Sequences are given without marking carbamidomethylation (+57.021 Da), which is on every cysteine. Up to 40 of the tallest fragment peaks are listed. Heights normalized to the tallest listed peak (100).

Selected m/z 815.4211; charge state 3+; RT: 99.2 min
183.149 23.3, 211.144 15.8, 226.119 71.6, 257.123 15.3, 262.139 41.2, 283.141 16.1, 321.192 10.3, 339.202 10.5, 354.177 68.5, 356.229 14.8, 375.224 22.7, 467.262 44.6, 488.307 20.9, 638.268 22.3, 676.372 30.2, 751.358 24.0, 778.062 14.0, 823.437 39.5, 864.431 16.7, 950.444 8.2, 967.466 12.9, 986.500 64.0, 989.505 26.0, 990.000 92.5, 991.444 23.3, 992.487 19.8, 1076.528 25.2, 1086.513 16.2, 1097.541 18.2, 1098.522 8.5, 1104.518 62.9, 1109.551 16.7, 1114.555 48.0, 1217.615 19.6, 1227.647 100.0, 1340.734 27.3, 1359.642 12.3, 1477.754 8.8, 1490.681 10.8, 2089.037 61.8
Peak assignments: 262.139 -> y2, 375.224 -> y3, 488.307 -> y4, 676.372 -> y6, 823.437 -> y7, 986.500 -> y8, 1114.555 -> y9, 1227.647 -> y10, 1340.734 -> y11, 989.505 -> y17++, 211.144 -> b2, 339.202 -> b3, 467.262 -> b4, 967.466 -> b9, 1104.518 -> b10, 1217.615 -> b11, 1097.541 -> y9-NH3, 2089.037 -> y18-NH3, 321.192 -> b3-H2O, 950.444 -> b9-NH3, 1086.513 -> b10-H2O, 183.149 -> a2, 1076.528 -> a10, 226.119 -> int PQ, 257.123 -> int QQ, 283.141 -> int QPG, 354.177 -> int PQQ, 638.268 -> int PGQMSH
Putative peptide: LPQQPGQMSHILQYFGMLLDK, very high
Mods: none
Monoisotopic mass: 2443.2392 Da
Explained intensity: 78%
Backbone bonds with an ion: 13 of 20
Source protein: Clathrin heavy chain (SMACR_05963, A0A8S8ZQY1)
Location: 407-427
Species: Sordaria macrospora

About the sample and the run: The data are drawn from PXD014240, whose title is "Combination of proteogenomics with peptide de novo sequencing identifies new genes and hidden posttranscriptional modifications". Sampled organism(s): Sordaria macrospora. enzyme=trypsin.